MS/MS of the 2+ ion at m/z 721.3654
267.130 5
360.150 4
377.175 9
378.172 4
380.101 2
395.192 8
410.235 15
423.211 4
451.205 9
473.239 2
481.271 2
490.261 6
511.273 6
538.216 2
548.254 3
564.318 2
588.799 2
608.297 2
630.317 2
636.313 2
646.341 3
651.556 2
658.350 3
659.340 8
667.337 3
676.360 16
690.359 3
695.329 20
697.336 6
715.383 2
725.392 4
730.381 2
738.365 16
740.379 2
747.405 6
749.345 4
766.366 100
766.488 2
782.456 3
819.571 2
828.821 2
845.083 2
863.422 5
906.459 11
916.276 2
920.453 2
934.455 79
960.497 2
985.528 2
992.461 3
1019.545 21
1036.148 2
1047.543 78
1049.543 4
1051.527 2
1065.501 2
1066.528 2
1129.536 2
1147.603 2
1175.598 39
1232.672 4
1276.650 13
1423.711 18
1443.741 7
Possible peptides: {"RYMPFAPAIQTF": "99%"}
Molecular formula: C69H100N16O16S
Precursor mass error: -4.3 ppm
Share of listed intensity explained: 82%
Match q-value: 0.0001
Source protein: Ubiquitin-like modifier-activating enzyme 7 (UBA7, P41226)
Residues: 895-906
Species: Homo sapiens
Neutral mass: 1440.716 Da
Residues the ladder does not order: R1-M3
Labelled peaks: y(2) 267.130; y(3) 395.192; y(6) 676.360; y(7) 747.405; b(3) 451.205; b(4) 548.254; b(5) 695.329; b(6) 766.366; b(7) 863.422; b(8) 934.455; b(9) 1047.543; b(10) 1175.598; b(11) 1276.650; y(3)-H2O 377.175; y(3)-NH3 378.172; y(4)-H2O 490.261; y(6)-H2O 658.350; y(6)-NH3 659.340; y(7)-NH3 730.381; b(6)-NH3 749.345; b(11)-NH3²⁺ 630.317; a(3) 423.211; a(5) 667.337; a(6) 738.365; a(8) 906.459; a(9) 1019.545; a(10) 1147.603; int. PAIQ 410.235

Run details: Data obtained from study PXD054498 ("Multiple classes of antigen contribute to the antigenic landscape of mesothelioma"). Biological source: Homo sapiens. Conditions of this sample: material: pleural effusion cells; clinical group: epithelioid malignant pleural mesothelioma; extract: HLA class I peptides (W6/32 immunoprecipitation). Protease treatment was omitted before the peptides were measured. Measurements were performed with Bruker Daltonics timsTOF series as the instrument.